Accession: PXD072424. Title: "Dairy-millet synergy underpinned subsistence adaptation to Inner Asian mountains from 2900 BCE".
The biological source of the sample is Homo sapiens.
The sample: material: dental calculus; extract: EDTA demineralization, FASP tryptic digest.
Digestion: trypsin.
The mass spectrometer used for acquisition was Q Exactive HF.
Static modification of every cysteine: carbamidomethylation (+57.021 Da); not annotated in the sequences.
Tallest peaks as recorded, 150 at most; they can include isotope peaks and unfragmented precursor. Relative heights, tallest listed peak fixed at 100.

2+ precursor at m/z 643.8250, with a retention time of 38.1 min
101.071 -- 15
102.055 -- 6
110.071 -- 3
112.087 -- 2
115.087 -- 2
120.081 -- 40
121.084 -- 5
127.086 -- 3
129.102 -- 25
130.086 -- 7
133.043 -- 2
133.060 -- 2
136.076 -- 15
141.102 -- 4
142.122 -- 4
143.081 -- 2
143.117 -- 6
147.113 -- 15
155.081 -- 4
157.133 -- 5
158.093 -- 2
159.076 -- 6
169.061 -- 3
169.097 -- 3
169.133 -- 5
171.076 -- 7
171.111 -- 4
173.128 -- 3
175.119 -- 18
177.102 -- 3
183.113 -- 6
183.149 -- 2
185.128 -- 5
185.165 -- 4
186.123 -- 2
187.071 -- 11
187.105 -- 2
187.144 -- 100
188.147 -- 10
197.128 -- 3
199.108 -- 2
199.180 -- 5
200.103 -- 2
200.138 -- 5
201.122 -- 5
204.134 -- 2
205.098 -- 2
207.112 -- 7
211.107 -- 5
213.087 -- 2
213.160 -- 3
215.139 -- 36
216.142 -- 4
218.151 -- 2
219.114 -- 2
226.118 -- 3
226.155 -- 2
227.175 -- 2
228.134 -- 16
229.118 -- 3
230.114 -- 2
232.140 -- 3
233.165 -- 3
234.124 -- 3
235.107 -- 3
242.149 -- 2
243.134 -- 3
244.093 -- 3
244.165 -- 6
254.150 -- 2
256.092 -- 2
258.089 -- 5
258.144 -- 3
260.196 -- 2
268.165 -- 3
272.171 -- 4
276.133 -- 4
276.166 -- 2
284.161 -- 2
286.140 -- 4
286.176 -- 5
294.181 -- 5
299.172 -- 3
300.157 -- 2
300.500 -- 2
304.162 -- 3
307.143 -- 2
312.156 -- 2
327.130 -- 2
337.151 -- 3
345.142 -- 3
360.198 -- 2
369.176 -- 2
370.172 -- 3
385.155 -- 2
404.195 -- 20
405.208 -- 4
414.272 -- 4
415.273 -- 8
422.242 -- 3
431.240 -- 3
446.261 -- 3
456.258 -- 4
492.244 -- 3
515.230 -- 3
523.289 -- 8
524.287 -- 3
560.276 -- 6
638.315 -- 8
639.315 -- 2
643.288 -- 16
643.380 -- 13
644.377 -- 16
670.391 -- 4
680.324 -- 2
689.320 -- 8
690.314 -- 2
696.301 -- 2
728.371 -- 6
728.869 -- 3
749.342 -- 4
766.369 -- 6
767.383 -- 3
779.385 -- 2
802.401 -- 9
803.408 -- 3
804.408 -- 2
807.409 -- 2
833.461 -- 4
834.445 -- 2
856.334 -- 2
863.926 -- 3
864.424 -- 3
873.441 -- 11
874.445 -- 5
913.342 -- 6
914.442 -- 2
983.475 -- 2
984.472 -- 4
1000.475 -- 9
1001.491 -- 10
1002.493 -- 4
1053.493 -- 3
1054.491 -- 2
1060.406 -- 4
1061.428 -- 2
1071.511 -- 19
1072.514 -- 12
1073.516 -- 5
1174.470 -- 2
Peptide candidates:
- DAVQALQ[Deamidated]EAQGR - 90%
Mods: deamidation on Q7; Chemical formula: C52H87N17O21; Calculated monoisotopic mass: 1285.6262 Da; Order not fixed by the main ion series: D1-A2
Peak labels: 101.071 (Q immonium), 102.055 (E immonium), 112.087 (R-17 immonium), 158.093 (y1-17), 159.076 (a2), 169.061 (b2-18), 175.119 (y1), 187.071 (b2), 232.140 (y2), 258.144 (a3), 286.140 (b3), 360.198 (y3), 431.240 (y4), 492.244 (y9-18^2), 560.276 (y5), 689.320 (y6), 802.401 (y7), 803.408 (y7 M+1), 804.408 (y7 M+2), 873.441 (y8), 874.445 (y8 M+1), 984.472 (y9-17), 1001.491 (y9), 1002.493 (y9 M+1)